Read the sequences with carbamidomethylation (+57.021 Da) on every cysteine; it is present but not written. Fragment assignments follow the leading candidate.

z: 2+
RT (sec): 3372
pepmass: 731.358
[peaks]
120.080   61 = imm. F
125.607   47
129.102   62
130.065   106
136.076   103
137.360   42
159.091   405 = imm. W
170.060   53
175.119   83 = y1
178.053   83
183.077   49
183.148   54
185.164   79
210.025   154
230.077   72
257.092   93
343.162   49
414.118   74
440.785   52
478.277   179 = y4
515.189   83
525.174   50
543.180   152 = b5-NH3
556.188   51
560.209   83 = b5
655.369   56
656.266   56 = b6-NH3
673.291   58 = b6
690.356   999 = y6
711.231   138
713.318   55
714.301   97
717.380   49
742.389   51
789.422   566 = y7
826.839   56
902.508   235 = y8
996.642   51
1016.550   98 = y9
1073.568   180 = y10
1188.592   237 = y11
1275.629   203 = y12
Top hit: WSDGNIVPDFVGR
How sure: firm
Elemental formula: C66H96N18O20 | Theoretical neutral mass: 1460.7048 Da | From protein: BnaA01g29500D protein (BnaA01g29500D, A0A078HNE1) | Protein's organism: Brassica napus | Measured neutral mass: 1460.701 Da | Order not fixed by the main ion series: P8-D9, F10-G12

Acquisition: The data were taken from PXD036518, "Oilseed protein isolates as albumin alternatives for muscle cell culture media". Proteins were subjected to digestion with trypsin. Acquired on Orbitrap Exploris 480 with HCD.